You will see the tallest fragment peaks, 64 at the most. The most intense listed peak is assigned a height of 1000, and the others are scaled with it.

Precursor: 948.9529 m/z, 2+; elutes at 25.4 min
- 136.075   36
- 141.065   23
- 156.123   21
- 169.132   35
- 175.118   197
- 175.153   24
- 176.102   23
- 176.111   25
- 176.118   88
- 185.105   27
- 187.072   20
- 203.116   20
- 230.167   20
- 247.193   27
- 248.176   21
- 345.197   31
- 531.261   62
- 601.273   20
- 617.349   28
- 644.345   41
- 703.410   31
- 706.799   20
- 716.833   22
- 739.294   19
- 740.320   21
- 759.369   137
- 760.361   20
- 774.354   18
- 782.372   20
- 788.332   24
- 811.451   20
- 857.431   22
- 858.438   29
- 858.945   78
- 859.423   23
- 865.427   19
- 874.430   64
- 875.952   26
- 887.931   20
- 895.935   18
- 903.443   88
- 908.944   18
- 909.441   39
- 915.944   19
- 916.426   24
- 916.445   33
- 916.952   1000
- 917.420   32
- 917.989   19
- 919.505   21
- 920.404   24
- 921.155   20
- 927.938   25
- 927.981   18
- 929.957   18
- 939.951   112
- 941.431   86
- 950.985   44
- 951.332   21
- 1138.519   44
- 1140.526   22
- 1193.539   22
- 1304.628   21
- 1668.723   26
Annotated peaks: 175.12 = y1+ +R, 703.41 = y6+, 1138.52 = y9+ +M[+15.9949]C[+57.0215]Q, 345.20 = b1+ +[+229.1629]-D, 531.26 = b3+ +GE, 644.35 = b4+ +L, 759.37 = b5+ +D, 916.95 = parent-CH4SO++, 939.95 = parent-H2O++
Match: [+229.1629]-DGELDM[+15.9949]C[+57.0215]QSNTIIR
ID confidence: 0.90
Molecular formula: C73[13C]4H130N21[15N]O29S2
Bond coverage: 6 of 13
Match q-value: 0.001
Neutral mass: 1895.891 Da

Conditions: The sample: organism: Haematococcus pluvialis; material: extracellular vesicles from culture medium; treatment: high light (350 µmol/m2/s) and sodium acetate (45 mM) stress; extract: exosome protein extraction kit, tryptic peptides; method: TMT labelling, HPLC fractionation, LC-MS/MS. The digest was prepared with trypsin.